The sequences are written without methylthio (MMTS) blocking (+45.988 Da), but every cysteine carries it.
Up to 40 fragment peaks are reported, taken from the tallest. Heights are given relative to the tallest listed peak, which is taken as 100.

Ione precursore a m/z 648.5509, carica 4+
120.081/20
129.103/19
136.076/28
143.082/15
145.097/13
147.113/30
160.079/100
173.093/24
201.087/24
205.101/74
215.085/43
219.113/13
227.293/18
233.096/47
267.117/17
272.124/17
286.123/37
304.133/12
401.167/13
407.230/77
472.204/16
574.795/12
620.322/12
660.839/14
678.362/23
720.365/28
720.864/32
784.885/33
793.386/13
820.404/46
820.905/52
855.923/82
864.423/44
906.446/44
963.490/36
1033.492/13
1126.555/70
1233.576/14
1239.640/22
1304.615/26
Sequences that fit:
  YMFTPSESNDVSDLHENLLSHR	possible
Neutral mass: 2590.174 Da
Fragment annotation:
m/z 136.076: imm Y
m/z 120.081: imm F
m/z 267.117: a2+
m/z 660.839: y11++

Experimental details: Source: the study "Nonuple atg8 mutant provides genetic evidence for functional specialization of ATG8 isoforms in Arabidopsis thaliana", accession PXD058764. The sample material stems from Arabidopsis thaliana. Proteolytic enzyme: trypsin. For these measurements the instrument was Orbitrap Exploris 480 and fragmentation was done by HCD.